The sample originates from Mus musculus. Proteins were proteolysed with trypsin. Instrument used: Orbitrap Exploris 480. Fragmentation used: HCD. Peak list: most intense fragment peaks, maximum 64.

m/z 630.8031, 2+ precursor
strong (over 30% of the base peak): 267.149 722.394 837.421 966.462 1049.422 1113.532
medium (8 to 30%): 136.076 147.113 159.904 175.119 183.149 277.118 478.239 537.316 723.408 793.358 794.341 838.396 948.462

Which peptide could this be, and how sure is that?
FFEDGQSFRK (0.99)

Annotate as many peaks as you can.
147.113 y1
267.149 a2
277.118 int. FE
537.316 y4
722.394 y6
837.421 y7
948.462 y8-H2O
966.462 y8
1113.532 y9

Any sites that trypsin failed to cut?
The missed-cleavage count is 1, with no cut after R9.